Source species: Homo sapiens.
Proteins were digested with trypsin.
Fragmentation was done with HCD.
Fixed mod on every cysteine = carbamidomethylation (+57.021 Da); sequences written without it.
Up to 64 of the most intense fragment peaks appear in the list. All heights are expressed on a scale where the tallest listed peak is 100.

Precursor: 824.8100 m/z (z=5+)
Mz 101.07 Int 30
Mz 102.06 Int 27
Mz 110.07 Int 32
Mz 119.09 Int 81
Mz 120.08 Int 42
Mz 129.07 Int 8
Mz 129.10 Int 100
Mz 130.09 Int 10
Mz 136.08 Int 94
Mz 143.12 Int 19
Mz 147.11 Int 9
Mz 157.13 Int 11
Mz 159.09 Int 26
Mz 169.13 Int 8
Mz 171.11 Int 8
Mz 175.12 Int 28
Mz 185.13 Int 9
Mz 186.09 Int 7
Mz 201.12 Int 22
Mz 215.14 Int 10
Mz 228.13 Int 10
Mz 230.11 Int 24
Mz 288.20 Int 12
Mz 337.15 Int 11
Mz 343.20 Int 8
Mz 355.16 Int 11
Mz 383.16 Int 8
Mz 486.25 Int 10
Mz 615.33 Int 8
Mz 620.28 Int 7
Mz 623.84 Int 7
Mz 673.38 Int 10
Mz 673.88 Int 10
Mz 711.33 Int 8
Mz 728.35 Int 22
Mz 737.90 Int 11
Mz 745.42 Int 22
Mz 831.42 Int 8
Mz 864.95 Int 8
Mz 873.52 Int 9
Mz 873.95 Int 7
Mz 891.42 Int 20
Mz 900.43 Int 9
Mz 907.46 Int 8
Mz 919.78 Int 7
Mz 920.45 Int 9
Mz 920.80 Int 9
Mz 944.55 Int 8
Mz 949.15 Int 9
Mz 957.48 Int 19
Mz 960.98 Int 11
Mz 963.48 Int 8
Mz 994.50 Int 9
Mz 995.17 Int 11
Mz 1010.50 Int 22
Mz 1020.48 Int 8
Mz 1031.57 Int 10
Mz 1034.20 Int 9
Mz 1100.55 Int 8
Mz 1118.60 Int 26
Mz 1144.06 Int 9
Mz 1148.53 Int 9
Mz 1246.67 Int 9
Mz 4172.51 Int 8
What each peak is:
ion	m/z
y1 +R	175.12
y2 +L	288.20
y6	745.42
y7 +K	873.52
y8 +A	944.55
y9 +S	1031.57
y10 +S	1118.60
y11 +Q	1246.67
y11++	623.84
y12++ +V	673.38
y13++ +E	737.90
y16++ +SGQ	873.95
y18++ +SS	960.98
y19++ +V	1010.50
y25+++	919.78
y26+++ +I	957.48
b4	486.25
b6 +NQ	728.35
b7 +Y	891.42
b8 +E	1020.48
y11-NH3++	615.33
y16-H2O++	864.95
b6-NH3	711.33
int. GQ	186.09
int. VT	201.12
int. IT	215.14
int. VQ	228.13
int. TQ	230.11
int. TQI	343.20
imm. Q	101.07
imm. E	102.06
imm. H	110.07
imm. Y	136.08
y12++ isotope	673.88
Likeliest peptide: KDIENQYETQITQIEHEVSSSGQEVQSSAKEVTQLR selected as M+1
Certainty: 90%
Alternative assignments: n/a
Mods: none | Elemental formula: C172H280N50O67 | Species: Homo sapiens | Precursor neutral mass: 4119.014 Da (M+1 peak)